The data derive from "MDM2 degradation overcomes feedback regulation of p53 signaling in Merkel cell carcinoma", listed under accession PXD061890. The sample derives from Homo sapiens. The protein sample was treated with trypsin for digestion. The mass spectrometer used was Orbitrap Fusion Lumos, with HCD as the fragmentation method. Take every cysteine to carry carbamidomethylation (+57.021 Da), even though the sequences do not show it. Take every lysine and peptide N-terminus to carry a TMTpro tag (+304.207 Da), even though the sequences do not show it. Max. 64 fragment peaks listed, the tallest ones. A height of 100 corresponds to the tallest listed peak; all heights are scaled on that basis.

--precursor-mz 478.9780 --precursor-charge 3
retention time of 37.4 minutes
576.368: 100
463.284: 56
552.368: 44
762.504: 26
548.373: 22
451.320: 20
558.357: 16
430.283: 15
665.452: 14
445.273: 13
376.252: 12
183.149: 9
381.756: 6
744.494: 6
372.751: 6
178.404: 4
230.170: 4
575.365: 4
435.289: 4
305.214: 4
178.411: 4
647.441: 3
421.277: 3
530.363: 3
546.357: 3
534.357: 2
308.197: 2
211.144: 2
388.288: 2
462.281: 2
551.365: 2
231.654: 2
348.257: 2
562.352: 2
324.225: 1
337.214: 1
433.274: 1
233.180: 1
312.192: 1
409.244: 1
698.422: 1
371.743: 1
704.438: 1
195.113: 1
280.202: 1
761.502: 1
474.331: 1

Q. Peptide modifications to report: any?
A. Negative.

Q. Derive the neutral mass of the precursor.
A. Computed: 1433.912 Da. Method: (m/z − 1.00728) × 3.

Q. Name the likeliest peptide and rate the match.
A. ASLPPLTK
Confidence in the match: 99%
Not ruled out: none close

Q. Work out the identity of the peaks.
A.
y1 +K: 451.320
y2 +T: 552.368
y3 +L: 665.452
y4 +P: 762.504
y4^2: 381.756
y5^2 +P: 430.283
b1 +A: 376.252
b2 +S: 463.284
b3 +L: 576.368
y2-H2O: 534.357
y3-H2O: 647.441
y3-H2O^2: 324.225
y4-H2O: 744.494
y4-H2O^2: 372.751
y5-H2O^2: 421.277
b2-H2O: 445.273
b3-H2O: 558.357
a1: 348.257
a2: 435.289
a3: 548.373
int LP-CO: 183.149
int PP: 195.113
int LP: 211.144
int LPP: 308.197
int PLT: 312.192
int PPLT: 409.244
whole tag: 305.214

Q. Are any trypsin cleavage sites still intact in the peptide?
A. There are none.

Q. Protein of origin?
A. Polyhomeotic-like protein 2 (PHC2, Q8IXK0), residues 703 to 710.

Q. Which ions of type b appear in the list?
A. b1, b2 and b3.

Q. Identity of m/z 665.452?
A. For m/z 665.452, the assignment is y3: the last 3 residues (LTK), charge 1+.